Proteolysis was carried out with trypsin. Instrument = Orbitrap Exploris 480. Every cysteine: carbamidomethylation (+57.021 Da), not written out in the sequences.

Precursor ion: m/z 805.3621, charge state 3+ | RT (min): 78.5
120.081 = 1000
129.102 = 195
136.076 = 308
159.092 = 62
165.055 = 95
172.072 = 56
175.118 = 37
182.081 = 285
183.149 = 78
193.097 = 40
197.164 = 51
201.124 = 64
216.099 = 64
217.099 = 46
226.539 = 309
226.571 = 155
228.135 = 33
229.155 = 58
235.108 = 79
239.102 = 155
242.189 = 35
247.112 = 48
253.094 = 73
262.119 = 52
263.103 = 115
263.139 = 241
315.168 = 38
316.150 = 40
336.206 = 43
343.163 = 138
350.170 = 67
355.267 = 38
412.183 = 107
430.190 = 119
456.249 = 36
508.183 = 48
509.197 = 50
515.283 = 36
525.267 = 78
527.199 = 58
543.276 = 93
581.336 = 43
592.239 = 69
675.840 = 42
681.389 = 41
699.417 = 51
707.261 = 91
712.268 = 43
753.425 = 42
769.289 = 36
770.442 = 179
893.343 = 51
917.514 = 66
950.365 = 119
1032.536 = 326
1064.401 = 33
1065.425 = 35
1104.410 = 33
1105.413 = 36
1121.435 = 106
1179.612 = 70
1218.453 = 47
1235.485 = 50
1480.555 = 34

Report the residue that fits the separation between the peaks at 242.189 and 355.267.
The gap comes to 113.078. The residue that fits is leucine or isoleucine (L/I), residue mass 113.084.

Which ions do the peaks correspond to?
y(1) +Y	182.08
y(2) +G	239.10
y(5) +HDT	592.24
y(6) +D	707.26
y(7) +W	893.34
y(8) +G	950.37
y(9) +N	1064.40
y(10) +G	1121.44
y(11) +N	1235.49
b(2) +KL	242.19
b(3) +L	355.27
b(6) +ENT	699.42
b(7) +A	770.44
b(8) +F	917.51
b(9) +D	1032.54
b(10) +F	1179.61
b(12) 2+ +NG	675.84
y(10)-NH3	1104.41
y(11)-NH3	1218.45
y(13)-NH3	1480.56
b(5)-NH3	581.34
b(6)-H2O	681.39
b(7)-NH3	753.43
internal NG	172.07
internal NT	216.10
internal FD-CO	235.11
internal DH	253.09
internal FN	262.12
internal FD	263.10
imm. F	120.08
imm. Y	136.08
imm. W	159.09
y(10)-NH3 13C	1105.41

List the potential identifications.
KLLENTAFDFNGNGWDHDTGY
Certainty: 99%
Next best: n/a